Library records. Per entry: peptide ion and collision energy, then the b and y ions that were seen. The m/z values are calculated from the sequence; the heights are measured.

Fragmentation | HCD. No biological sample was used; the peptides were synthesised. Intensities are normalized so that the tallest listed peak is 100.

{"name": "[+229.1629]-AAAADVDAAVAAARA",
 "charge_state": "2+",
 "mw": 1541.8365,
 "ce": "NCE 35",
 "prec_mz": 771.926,
 "mz_values": [1242.644, 1226.658, 1171.607, 1155.621, 1100.569, 1084.584, 1029.532, 985.515, 914.505, 843.441, 815.437, 728.414, 727.402, 700.410, 629.346, 558.336, 514.319, 459.267, 443.282, 388.230, 372.244, 317.193, 301.207, 246.156],
 "intensity_values": [25, 2, 20, 5, 20, 9, 14, 24, 59, 53, 14, 11, 23, 100, 71, 5, 21, 9, 40, 5, 48, 4, 57, 5],
 "ion": ["y14", "b12", "y13", "b11", "y12", "b10", "y11", "b9", "y10", "b7", "y9", "b6", "b14(2+)", "y8", "b5", "y6", "b4", "y5", "b3", "y4", "b2", "y3", "b1", "y2"]}

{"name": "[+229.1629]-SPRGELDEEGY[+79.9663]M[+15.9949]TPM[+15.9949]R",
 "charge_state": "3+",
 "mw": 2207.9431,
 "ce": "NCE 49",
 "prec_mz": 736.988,
 "mz_values": [1299.638, 1242.616, 1113.574, 984.531, 869.504, 771.837, 756.420, 650.323, 621.812, 570.356, 557.291, 492.769, 435.256, 419.207, 378.714, 317.202, 314.192, 285.682, 175.119],
 "intensity_values": [2, 1, 2, 8, 2, 5, 6, 31, 18, 3, 19, 100, 8, 15, 35, 47, 5, 17, 60],
 "ion": ["b10", "b9", "b8", "b7", "b6", "b11(2+)", "b5", "b10(2+)", "b9(2+)", "b3", "b8(2+)", "b7(2+)", "b6(2+)", "y3", "b5(2+)", "b1", "b4(2+)", "b3(2+)", "y1"]}

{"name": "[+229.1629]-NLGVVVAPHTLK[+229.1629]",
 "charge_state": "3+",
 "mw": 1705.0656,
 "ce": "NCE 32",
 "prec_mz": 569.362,
 "mz_values": [994.625, 895.556, 882.561, 824.519, 811.524, 727.466, 712.456, 665.906, 613.387, 609.364, 590.407, 558.840, 514.319, 497.816, 489.360, 457.297, 448.282, 412.763, 376.276, 364.237, 344.213],
 "intensity_values": [5, 14, 100, 68, 61, 35, 90, 3, 61, 13, 84, 17, 11, 5, 42, 4, 15, 90, 36, 36, 4],
 "ion": ["y7", "y6", "b7", "y5", "b6", "y4", "b5", "b11(2+)", "b4", "b10(2+)", "y3", "b9(2+)", "b3", "y7(2+)", "y2", "b2", "y6(2+)", "y5(2+)", "y1", "y4(2+)", "b1"]}

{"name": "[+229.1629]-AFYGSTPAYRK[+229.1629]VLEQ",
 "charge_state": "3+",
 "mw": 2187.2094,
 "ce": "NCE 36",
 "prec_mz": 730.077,
 "mz_values": [944.512, 870.978, 856.440, 845.529, 789.446, 755.393, 668.361, 666.896, 611.339, 448.276, 301.207, 147.076],
 "intensity_values": [57, 29, 43, 14, 29, 43, 29, 43, 29, 71, 100, 29],
 "ion": ["y14(2+)", "y13(2+)", "b6", "y5", "y12(2+)", "b5", "b4", "y9(2+)", "b3", "b2", "b1", "y1"]}

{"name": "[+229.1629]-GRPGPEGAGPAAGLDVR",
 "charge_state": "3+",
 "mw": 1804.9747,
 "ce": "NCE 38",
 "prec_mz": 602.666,
 "mz_values": [1363.696, 1304.691, 1112.569, 1008.542, 983.527, 951.521, 926.505, 855.468, 823.462, 816.439, 798.447, 766.905, 709.391, 701.394, 682.352, 652.849, 630.357, 624.338, 588.820, 559.320, 553.301, 504.775, 476.264, 443.293, 440.746, 412.235, 399.727, 389.214, 299.187, 274.187, 222.150, 175.119],
 "intensity_values": [1, 2, 1, 4, 4, 2, 2, 6, 2, 1, 6, 70, 5, 5, 1, 23, 6, 12, 20, 5, 6, 10, 3, 3, 3, 7, 3, 1, 1, 100, 2, 15],
 "ion": ["y15", "b13", "y12", "b9", "y11", "b8", "y10", "y9", "b6", "b16(2+)", "y8", "b15(2+)", "b14(2+)", "y7", "y15(2+)", "b13(2+)", "y6", "b12(2+)", "b11(2+)", "y5", "b10(2+)", "b9(2+)", "b8(2+)", "b2", "b7(2+)", "b6(2+)", "y8(2+)", "y3", "b4(2+)", "y2", "b2(2+)", "y1"]}

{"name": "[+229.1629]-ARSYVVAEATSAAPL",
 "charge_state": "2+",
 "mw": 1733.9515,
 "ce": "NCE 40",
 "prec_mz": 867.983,
 "mz_values": [1435.774, 1364.737, 1176.657, 1105.620, 976.578, 905.541, 806.472, 707.404, 682.872, 639.356, 630.346, 588.832, 553.314, 488.793, 457.308, 301.207, 300.192, 229.155],
 "intensity_values": [4, 3, 4, 24, 11, 7, 9, 3, 5, 13, 35, 60, 97, 28, 7, 7, 4, 100],
 "ion": ["b12", "b11", "b9", "b8", "b7", "b6", "b5", "b4", "b11(2+)", "b10(2+)", "y7", "b9(2+)", "b8(2+)", "b7(2+)", "b2", "b1", "y3", "y2"]}

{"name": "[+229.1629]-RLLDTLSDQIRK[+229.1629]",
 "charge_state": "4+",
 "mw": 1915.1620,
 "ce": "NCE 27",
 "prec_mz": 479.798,
 "mz_values": [595.359, 572.332, 488.293, 387.263, 364.237],
 "intensity_values": [100, 100, 20, 100, 100],
 "ion": ["y8(2+)", "b8(2+)", "y6(2+)", "y4(2+)", "b4(2+)"]}